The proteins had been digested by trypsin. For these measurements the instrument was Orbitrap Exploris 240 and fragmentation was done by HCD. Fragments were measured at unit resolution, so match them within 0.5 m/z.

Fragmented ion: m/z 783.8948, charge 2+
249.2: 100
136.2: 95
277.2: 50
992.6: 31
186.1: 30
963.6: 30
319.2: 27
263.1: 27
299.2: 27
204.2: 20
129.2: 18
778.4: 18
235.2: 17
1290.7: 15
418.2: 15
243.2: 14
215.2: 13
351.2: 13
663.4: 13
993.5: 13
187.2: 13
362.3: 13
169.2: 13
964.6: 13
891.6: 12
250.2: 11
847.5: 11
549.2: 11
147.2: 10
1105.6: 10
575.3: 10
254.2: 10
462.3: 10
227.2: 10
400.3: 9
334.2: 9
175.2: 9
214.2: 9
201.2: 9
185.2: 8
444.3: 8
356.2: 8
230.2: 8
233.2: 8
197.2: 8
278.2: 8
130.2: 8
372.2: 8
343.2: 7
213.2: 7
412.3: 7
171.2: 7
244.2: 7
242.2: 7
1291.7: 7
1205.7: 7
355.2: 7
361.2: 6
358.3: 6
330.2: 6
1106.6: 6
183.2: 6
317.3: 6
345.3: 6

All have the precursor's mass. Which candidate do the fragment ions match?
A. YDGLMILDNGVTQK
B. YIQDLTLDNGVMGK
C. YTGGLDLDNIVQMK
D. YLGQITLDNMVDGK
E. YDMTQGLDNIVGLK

The answer is D. Matches (b and y ions) = 1 for A, 5 for B, 3 for C, 15 for D and 2 for E.

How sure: confident, 99%
Matched peaks: a2 249.2, b2 277.2, y9 992.6, y2-H2O 186.1, y3 319.2, y2 204.2, y1-H2O 129.2, y7 778.4, y12 1290.7, y4 418.2, y6 663.4, y9 13C 993.5, y8 891.6, y5 549.2, y1 147.2, y10 1105.6, b5 575.3, b4 462.3, y4-H2O 400.3, b3 334.2, b4-H2O 444.3, y12 13C 1291.7, y10 13C 1106.6, b3-NH3 317.3